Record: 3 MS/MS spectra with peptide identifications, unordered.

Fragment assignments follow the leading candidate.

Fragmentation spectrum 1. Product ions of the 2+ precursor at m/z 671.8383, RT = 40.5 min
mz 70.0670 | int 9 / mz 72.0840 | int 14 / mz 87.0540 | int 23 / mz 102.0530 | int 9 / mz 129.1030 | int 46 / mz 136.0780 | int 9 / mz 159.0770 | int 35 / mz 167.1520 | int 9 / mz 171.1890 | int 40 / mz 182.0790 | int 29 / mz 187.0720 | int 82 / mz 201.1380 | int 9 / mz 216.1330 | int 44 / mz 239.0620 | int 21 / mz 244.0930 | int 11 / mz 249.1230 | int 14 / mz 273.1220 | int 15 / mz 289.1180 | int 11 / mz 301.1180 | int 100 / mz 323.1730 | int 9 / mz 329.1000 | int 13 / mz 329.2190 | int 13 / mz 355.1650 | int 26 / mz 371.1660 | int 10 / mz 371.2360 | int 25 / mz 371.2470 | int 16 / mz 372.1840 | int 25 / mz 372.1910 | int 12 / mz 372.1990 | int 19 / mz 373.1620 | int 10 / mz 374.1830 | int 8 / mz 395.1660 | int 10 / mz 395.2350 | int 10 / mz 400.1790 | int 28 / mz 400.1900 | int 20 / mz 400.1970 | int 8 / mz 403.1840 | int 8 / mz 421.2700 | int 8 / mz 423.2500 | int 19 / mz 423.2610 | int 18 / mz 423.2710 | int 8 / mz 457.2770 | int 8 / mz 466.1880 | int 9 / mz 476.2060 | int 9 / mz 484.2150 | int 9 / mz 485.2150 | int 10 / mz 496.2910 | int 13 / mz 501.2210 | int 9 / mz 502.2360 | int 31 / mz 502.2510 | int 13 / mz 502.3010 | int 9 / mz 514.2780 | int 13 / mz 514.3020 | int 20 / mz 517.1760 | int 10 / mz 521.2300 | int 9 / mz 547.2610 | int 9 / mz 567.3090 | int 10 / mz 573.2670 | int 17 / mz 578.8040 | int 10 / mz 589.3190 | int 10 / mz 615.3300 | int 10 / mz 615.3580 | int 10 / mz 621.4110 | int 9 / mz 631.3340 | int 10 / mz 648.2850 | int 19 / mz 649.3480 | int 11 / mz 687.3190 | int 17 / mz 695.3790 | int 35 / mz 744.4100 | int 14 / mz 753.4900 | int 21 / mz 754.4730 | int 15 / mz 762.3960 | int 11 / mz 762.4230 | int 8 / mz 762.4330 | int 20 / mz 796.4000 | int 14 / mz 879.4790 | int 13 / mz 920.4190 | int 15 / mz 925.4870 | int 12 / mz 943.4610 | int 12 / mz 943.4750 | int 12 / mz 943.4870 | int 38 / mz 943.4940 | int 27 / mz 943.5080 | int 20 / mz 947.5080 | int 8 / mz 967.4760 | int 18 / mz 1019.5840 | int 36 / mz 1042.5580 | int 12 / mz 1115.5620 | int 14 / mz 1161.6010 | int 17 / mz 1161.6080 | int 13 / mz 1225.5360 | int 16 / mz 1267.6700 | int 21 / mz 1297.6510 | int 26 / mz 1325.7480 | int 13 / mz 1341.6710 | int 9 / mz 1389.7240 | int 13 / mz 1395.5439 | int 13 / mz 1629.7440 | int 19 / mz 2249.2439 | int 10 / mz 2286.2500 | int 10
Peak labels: 182.08 (y1 +Y), 423.26 (y3 +KI), 695.38 (y6 +GQS), 943.49 (y8 +FT), 1042.56 (y9 +V), 578.80 (y10++ +N), 187.07 (b2 +GE), 301.12 (b3 +N), 400.18 (b4 +V), 547.26 (b5 +F), 920.42 (b9), 1161.60 (b11 +KI), 925.49 (y8-H2O), 687.32 (b7-H2O), 159.08 (a2), 273.12 (a3), 372.19 (a4), 329.22 (SKI internal), 457.28 (QSKI internal), 136.08 (Imm-Y)
Sequence: GENVFTGQSKIY - 99%
PTMs: none
Intensity explained: 30%
Protein match: N-lysine methyltransferase KMT5A (KMT5A, Q9NQR1)
Species: Homo sapiens

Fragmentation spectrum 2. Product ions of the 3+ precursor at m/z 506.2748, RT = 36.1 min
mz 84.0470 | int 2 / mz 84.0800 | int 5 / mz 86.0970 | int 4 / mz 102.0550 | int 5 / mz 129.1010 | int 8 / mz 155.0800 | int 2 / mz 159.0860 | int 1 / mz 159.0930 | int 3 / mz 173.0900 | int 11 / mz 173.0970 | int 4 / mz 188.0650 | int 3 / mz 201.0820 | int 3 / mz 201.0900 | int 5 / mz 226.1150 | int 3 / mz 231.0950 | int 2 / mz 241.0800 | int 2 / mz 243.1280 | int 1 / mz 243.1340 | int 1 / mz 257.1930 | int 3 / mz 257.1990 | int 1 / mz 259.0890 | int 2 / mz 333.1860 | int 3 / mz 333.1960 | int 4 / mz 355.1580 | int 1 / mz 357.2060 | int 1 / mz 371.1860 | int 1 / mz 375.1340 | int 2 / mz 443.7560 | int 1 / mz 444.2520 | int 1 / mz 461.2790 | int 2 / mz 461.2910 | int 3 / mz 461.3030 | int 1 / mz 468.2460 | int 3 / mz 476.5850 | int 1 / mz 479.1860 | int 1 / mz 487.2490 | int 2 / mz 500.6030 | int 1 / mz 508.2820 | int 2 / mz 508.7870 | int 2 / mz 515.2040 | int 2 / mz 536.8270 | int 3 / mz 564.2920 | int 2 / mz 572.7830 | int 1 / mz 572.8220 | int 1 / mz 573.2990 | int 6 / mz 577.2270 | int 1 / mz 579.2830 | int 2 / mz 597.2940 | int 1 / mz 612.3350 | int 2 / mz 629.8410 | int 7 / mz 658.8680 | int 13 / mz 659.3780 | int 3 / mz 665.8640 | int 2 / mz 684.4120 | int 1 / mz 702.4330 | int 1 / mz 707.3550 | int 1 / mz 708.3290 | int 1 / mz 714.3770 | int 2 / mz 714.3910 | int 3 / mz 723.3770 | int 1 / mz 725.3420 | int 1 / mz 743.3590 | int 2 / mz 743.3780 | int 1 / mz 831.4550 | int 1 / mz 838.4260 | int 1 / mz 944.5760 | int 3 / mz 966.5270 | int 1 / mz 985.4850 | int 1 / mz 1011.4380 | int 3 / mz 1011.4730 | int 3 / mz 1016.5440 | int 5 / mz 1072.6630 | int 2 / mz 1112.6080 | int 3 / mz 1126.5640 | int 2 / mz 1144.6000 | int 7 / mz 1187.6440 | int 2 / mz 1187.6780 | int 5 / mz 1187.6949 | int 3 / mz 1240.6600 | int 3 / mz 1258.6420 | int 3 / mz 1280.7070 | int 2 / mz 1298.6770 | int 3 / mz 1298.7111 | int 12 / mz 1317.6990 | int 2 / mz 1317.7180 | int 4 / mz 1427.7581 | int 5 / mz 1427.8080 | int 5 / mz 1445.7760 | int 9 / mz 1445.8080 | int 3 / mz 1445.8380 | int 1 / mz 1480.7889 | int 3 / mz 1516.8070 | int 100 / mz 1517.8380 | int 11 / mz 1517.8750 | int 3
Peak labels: 333.20 (y2 +KW), 461.29 (y3 +K), 702.43 (y5 +QI), 944.58 (y7 +LE), 1072.66 (y8 +K), 536.83 (y8++), 1187.68 (y9 +D), 658.87 (y10++ +E), 1445.78 (y11 +E), 723.38 (y11++), 201.09 (b2 +AE), 444.25 (y3-NH3), 1298.71 (y10-H2O), 1427.76 (y11-H2O), 714.38 (y11-H2O++), 173.09 (a2), 500.60 (p-NH3+++), 1516.81 (p), 84.08 (Imm-K-NH3), 86.10 (Imm-L/I), 102.06 (Imm-E), 159.09 (Imm-W)
Sequence: AEEDKLEQIKKW - 99%
PTMs: none
Intensity explained: 53%
Protein match: Prolyl 4-hydroxylase subunit alpha-1 (P4HA1, P13674)
Species: Homo sapiens

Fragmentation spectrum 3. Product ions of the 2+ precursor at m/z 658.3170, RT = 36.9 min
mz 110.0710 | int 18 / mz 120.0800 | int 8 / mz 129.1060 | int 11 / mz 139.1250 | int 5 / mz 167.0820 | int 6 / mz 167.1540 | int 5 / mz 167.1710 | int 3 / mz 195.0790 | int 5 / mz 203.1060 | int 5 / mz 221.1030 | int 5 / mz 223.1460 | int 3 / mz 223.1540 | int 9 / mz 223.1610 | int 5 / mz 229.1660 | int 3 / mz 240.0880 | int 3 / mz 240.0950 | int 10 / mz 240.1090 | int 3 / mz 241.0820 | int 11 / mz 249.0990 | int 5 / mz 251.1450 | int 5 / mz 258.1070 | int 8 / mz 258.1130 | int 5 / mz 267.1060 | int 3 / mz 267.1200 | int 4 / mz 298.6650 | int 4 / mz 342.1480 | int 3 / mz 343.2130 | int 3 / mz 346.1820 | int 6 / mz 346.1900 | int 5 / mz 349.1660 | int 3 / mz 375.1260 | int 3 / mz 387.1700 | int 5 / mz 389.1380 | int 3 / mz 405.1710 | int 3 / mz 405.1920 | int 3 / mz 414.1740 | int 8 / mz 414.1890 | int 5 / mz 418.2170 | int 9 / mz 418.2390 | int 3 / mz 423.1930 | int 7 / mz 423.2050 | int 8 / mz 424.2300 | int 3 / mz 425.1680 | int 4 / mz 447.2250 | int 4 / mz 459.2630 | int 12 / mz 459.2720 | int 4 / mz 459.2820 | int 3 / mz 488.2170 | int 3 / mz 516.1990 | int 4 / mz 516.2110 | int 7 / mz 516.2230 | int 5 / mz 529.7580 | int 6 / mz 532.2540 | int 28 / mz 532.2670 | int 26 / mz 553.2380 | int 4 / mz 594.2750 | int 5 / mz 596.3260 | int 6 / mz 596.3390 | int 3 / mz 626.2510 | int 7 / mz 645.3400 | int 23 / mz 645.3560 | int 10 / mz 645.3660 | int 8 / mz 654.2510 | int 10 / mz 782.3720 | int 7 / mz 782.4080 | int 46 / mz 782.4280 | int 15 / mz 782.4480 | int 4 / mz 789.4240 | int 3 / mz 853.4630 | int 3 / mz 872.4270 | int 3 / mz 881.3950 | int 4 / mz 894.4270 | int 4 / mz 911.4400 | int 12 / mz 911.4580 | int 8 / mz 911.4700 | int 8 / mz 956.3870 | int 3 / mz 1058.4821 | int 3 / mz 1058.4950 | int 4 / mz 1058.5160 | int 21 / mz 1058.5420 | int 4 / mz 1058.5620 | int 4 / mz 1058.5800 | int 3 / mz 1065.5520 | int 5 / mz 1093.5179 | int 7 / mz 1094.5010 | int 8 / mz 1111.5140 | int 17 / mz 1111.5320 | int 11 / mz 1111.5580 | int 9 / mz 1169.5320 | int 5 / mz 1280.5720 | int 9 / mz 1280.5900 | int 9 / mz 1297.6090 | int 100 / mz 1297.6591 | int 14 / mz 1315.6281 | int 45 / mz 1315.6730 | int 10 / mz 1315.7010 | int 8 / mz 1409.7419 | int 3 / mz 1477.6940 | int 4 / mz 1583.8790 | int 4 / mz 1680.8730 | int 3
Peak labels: 418.22 (y3 +GRW), 532.27 (y4 +N), 645.34 (y5 +I), 782.41 (y6 +H), 911.44 (y7 +E), 1058.52 (y8 +F), 529.76 (y8++), 594.28 (y9++ +E), 258.11 (b2 +QE), 405.17 (b3 +F), 1111.53 (b9), 894.43 (y7-NH3), 447.23 (y7-H2O++), 1169.53 (y9-H2O), 240.10 (b2-H2O), 241.08 (b2-NH3), 387.17 (b3-H2O), 516.21 (b4-H2O), 654.25 (b5-NH3), 881.40 (b7-NH3), 1093.52 (b9-H2O), 1094.50 (b9-NH3), 414.17 (FEH internal), 110.07 (Imm-H), 120.08 (Imm-F)
Sequence: QEFEHINGRW - 99%
PTMs: none
Intensity explained: 33%
Protein match: Chromodomain-helicase-DNA-binding protein 3 (CHD3, Q12873)
Species: Homo sapiens

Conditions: Origin (species): Homo sapiens. The study asks whether the peptide-editing chaperone tapasin focuses the MHC class I peptide repertoire toward high-affinity ligands. MHC class I peptides were eluted from 721.220 cells engineered to express tapasin and one of three closely related allomorphs: HLA-B*44:02 (tapasin dependent), HLA-B*44:05 (tapasin independent) or HLA-B*44:05 W147A (tapasin dependent). The peptides of each line were fractionated into pools and analysed by mass spectrometry. Sample details: strain: LCL 721.220; material: B-lymphoblast cell line; genotype: HLA-B*44:02 with tapasin; extract: MHC class I immunoaffinity purified peptides, acid eluted; fraction: 6. Enzyme field: none; sample not digested. Acquired on TripleTOF 5600.